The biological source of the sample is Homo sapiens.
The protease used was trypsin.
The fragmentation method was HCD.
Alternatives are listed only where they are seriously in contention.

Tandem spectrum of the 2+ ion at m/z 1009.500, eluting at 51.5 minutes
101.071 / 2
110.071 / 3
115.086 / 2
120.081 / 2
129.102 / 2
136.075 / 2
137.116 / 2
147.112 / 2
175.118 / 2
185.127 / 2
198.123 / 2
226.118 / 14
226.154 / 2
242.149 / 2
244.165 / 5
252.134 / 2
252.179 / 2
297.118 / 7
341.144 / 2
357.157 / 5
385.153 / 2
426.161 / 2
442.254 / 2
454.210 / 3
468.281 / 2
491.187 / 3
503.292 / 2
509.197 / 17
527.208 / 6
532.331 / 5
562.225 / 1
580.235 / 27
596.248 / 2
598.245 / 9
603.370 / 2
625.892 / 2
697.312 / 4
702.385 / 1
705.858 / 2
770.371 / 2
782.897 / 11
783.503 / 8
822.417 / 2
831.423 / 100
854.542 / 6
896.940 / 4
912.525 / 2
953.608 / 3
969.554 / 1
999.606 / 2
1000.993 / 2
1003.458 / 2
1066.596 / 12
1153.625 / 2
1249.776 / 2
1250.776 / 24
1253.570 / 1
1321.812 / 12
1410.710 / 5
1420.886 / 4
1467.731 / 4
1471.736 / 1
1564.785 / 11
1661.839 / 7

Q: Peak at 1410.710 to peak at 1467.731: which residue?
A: The match is glycine (G): gap 57.021, residue mass 57.021.

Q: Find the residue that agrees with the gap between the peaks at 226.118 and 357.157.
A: It works out to 131.039, which fits methionine (M) (residue mass 131.040).

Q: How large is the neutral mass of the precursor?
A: Evaluating 2 × (m/z − 1.00728) gives 2016.985 Da.

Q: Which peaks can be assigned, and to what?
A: immonium Q at 101.071 | y1 at 175.118 | int(LA) at 185.127 | a2 at 198.123 | b2 at 226.118 | int(QL) at 242.149 | int(PPG) at 252.134 | b3 at 357.157 | b4 at 454.210 | y4 at 503.292 | int(PPGPC(cam)S) at 596.248 | y6 at 702.385 | y13 2+ at 705.858 | y15 2+ at 782.897 | y16-H2O 2+ at 822.417 | y16 2+ at 831.423 | y17 2+ at 896.940 | y8 at 912.525 | precursor-NH3 2+ at 1000.993 | y10 at 1066.596 | y11 at 1153.625 | y13 at 1410.710 | y14 at 1467.731 | y15 at 1564.785 | y16 at 1661.839

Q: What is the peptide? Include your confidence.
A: PQMPPGPC(cam)SPGPLAQLQSR
Chance of being right: 99%

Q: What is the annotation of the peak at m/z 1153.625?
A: m/z: 1153.625 | Ion: y11 | Description: the last 11 residues (SPGPLAQLQSR), charge 1+

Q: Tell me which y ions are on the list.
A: y1, y4, y6, y8, y10, y11, y13, y14, y15, y16 and y17.